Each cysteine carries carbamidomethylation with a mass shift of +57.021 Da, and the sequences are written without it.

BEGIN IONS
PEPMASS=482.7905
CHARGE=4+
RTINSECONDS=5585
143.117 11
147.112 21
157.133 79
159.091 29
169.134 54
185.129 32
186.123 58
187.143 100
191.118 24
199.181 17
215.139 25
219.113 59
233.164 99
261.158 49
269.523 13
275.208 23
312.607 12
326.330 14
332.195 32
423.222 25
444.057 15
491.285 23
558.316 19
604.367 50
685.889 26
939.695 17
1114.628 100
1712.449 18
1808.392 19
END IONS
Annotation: 147.112 [y1 +K], 275.208 [y2 +K], 491.285 [y4 +SE], 604.367 [y5 +L], 1114.628 [y9], 685.889 [y12^2 +AGK], 261.158 [b2 +IF], 332.195 [b3 +A], 233.164 [a2], 157.133 [AL-CO internal], 185.129 [AL internal], 186.123 [GK internal], 191.118 [FA-CO internal], 219.113 [FA internal], 159.091 [imm W]
Sequence: IFALLAGKPVWQLSEKK [99%]
Monoisotopic mass: 1927.1295 Da | Error: +1.8 ppm | Intensity explained: 66% | Backbone bonds with an ion: 8 of 16 | Protein: Nuclear pore complex protein Nup98-Nup96 (NUP98, P52948) | Location: 1398-1414 | Protein's organism: Homo sapiens | Observed mass: 1927.133 Da | Residues whose order the peaks leave open: I1-F2, A6-K8, P9-Q12, S14-E15

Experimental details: The sample was obtained from Homo sapiens. Sample details: material: cultured cells; fraction: HILIC fraction 9. Proteins were subjected to digestion with trypsin. Note that fragmentation was by HCD.